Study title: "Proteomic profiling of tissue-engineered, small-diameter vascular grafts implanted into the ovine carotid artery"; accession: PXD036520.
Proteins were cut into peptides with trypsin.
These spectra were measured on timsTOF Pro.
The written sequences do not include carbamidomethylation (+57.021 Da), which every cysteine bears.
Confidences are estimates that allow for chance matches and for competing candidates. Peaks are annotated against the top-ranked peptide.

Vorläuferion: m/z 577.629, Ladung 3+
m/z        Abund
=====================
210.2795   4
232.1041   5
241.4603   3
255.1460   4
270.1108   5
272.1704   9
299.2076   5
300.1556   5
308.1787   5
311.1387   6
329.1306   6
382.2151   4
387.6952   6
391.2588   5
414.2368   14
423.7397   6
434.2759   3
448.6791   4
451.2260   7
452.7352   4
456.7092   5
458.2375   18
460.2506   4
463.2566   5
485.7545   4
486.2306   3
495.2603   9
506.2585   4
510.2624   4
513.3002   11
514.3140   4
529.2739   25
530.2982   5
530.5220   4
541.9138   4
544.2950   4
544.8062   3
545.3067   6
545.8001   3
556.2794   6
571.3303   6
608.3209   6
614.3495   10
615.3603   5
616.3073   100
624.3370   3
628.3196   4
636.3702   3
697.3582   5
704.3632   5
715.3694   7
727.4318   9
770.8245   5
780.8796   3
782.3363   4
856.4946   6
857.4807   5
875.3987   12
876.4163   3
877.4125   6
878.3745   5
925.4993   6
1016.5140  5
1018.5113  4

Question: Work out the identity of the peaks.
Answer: y(2) (272.1704), y(4) (458.2375), y(5) (529.2739), y(6) (616.3073), y(7) (715.3694), y(8) (875.3987), y(14)²⁺ (780.8796), b(3) (299.2076), b(4) (414.2368), b(5) (513.3002), b(6) (614.3495), b(7) (727.4318), b(9) (1016.5140), y(2)-NH3 (255.1460), y(7)-H2O (697.3582), b(12)-H2O²⁺ (628.3196)

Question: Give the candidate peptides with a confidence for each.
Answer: LGKDVTLECVSAGEPR 99%

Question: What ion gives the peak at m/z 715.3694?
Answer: The peak at m/z 715.3694 belongs to y(7), i.e. the last 7 residues (VSAGEPR), charge 1+.